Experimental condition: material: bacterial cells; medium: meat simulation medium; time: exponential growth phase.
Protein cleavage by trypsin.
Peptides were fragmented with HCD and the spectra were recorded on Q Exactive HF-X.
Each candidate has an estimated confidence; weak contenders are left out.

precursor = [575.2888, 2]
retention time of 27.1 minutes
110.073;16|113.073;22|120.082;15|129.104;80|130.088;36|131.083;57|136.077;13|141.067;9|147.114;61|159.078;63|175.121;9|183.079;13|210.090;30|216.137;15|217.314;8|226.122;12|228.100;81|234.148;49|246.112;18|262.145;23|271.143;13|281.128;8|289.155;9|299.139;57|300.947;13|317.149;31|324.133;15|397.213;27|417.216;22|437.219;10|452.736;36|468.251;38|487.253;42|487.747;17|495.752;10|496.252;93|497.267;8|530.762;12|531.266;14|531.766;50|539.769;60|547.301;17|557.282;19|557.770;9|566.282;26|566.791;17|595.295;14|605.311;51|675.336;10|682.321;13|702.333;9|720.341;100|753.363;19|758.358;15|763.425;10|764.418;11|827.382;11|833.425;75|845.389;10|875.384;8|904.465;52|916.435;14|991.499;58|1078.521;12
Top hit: ASSAIDHAYSK
Chance of being right: 0.99
Alternatives: n/a
Formula: C49H76N14O18
Calculated monoisotopic mass: 1148.5462 Da
Precursor error: +14.6 ppm
Explained intensity: 75%
Backbone bonds with an ion: 10 of 10
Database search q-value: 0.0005
Protein match: Small ribosomal subunit protein bS20 (rpsT, A0AB35G214)
Position in protein: 53-63
Measured neutral mass: 1148.563 Da
Peptide ends: one end was not made by the enzyme
Explained peaks: {"y(6)": 720.34, "y(9)++": 496.25, "b(3)-H2O": 228.10, "y(1)-H2O": 129.10, "y(7)": 833.43, "b(2)": 159.08, "y(1)": 147.11, "y(10)++": 539.77, "y(9)": 991.50, "b(4)-H2O": 299.14, "a(2)": 131.08, "y(8)": 904.47, "y(5)": 605.31, "y(2)": 234.15, "y(4)": 468.25, "y(1)-NH3": 130.09, "y(8)++": 452.74, "b(4)": 317.15, "y(3)": 397.21, "precursor-H2O++": 566.28, "y(7)++": 417.22, "b(8)": 753.36, "b(3)": 246.11, "imm H": 110.07, "internal-DHA": 324.13, "y(2)-H2O": 216.14, "b(9)": 916.44, "y(10)-H2O++ 13C": 531.27, "imm Y": 136.08, "b(7)": 682.32, "y(10)-H2O++": 530.76, "y(10)": 1078.52, "internal-AIDH": 437.22, "a(4)": 289.16, "y(6)-H2O": 702.33, "b(2)-H2O": 141.07}